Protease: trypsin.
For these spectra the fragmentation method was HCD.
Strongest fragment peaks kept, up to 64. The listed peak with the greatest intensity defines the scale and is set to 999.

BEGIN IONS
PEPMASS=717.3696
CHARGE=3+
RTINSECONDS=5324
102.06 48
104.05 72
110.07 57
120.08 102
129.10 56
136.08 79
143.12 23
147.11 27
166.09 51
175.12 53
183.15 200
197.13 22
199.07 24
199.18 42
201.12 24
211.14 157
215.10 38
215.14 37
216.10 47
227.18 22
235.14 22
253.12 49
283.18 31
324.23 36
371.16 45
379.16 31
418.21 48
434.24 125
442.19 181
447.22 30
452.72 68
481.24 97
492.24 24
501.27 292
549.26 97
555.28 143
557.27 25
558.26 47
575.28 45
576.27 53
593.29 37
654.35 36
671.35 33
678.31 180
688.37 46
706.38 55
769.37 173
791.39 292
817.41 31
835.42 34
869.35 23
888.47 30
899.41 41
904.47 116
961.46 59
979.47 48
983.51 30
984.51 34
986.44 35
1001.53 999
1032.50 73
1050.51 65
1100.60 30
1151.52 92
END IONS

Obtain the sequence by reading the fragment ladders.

Precursor m/z = 717.3696, charge = 3+, neutral mass = 2149.087 Da.

y-ion series, C-terminus onward, starting at 19.018 (water plus a proton):
y1 175.12: +156.10 = R
y? 434.24: +259.12 = maybe K + M; order not shown
y? 549.26: +115.02 = D
y? 678.31: +129.05 = E
y? 791.39: +113.08 = L/I
y? 904.47: +113.08 = L/I
y? 1001.53: +97.06 = P
y? 1100.60: +99.07 = V
Subtracting the last y ion from MH+: 1049.49 = a gap, not read here

b-ion series, N-terminus onward, starting at 1.007 (a proton):
b2 216.10: +215.09 = maybe N + T, or Q + S; order not shown
b3 379.16: +163.06 = Y
b4 492.24: +113.08 = L/I
b5 593.29: +101.05 = T
b6 706.38: +113.09 = L/I
b7 835.42: +129.04 = E
b9 979.47: +144.05 = maybe G + S; order not shown
b10 1050.51: +71.04 = A

These steps get as far as [215.09]YLTLE[144.05]AVPLLED[259.12]R, leaving the gaps open. L = Leu or Ile.

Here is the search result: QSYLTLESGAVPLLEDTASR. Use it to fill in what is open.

215.09 = QS (calculated 215.091)
144.05 = SG (calculated 144.053)
259.12 = TAS (calculated 259.117)
Whole peptide: calculated 2149.090 Da, measured 2149.087.

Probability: 99%
Annotation: 175.12 is y1; 434.24 is y4; 549.26 is y5; 678.31 is y6; 791.39 is y7; 904.47 is y8; 1001.53 is y9; 501.27 is y9^2; 1100.60 is y10; 216.10 is b2; 379.16 is b3; 492.24 is b4; 593.29 is b5; 706.38 is b6; 835.42 is b7; 979.47 is b9; 1050.51 is b10; 983.51 is y9-H2O; 984.51 is y9-NH3; 199.07 is b2-NH3; 575.28 is b5-H2O; 576.27 is b5-NH3; 688.37 is b6-H2O; 817.41 is b7-H2O; 961.46 is b9-H2O; 1032.50 is b10-H2O; 183.15 is internal PL-CO; 197.13 is internal VP; 199.18 is internal LL-CO; 211.14 is internal PL; 215.14 is internal LT; 227.18 is internal LL; 324.23 is internal PLL; 102.06 is E immonium; 136.08 is Y immonium